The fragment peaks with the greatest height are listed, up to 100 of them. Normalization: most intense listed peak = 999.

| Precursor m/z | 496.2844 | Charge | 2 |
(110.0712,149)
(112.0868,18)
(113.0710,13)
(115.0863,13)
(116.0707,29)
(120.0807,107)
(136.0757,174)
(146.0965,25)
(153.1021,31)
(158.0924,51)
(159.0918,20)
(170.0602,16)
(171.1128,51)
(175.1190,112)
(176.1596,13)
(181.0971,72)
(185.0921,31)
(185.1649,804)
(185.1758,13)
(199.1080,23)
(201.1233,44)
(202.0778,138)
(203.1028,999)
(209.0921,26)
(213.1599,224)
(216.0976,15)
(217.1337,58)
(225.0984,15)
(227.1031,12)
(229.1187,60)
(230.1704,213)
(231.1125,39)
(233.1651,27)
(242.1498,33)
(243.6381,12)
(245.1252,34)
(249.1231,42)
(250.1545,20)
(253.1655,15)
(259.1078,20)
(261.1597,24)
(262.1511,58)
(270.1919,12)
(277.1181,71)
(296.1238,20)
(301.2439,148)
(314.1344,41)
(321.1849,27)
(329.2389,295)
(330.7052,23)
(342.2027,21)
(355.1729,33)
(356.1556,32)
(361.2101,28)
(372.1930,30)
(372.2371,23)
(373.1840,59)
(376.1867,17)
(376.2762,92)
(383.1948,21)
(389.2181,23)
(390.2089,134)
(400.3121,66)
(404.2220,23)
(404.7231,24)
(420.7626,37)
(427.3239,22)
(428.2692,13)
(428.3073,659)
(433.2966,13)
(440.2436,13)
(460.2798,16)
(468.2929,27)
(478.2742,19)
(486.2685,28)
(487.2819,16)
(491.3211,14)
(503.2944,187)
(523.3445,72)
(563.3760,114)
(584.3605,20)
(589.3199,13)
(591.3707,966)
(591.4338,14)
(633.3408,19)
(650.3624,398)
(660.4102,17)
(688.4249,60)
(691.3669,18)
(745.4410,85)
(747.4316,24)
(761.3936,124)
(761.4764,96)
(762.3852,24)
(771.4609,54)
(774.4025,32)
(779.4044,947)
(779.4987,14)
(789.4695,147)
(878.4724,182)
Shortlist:
#1 LVEFLQSR (secure, 99%)
Calculated mass: 990.5498 Da
Mass error: +4.4 ppm
Intensity explained: 37%
Source protein: Translation initiation factor IF-2 (infB, A0A411DR33)
Residues: 20-27
Measured neutral mass: 990.554 Da
Residues whose order the peaks leave open: none
Peak assignments: y6 at 779.4044, a2 at 185.1649, y5 at 650.3624, b2 at 213.1599, y4 at 503.2944, y7 at 878.4724, y3 at 390.2089, y6-H2O at 761.3936, y1 at 175.1190, immonium F at 120.0807, y3-NH3 at 373.1840, y2 at 262.1511, y1-NH3 at 158.0924, y2-NH3 at 245.1252, y4-NH3 at 486.2685, y6-NH3 at 762.3852, FLQ internal at 389.2181, b3 at 342.2027, y5-NH3 at 633.3408, immonium R-NH3 at 112.0868, VEF internal at 376.1867, precursor-H2O(2+) at 487.2819, y4-NH3(2+) at 243.6381

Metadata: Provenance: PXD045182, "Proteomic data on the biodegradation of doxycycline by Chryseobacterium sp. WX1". The sample comes from Chryseobacterium sp. P567. Sample details: strain: WX1; material: cells; time: 24 h; medium: doxycycline degradation medium. Proteolysis: trypsin. Acquisition details: instrument Orbitrap Exploris 480, fragmentation HCD.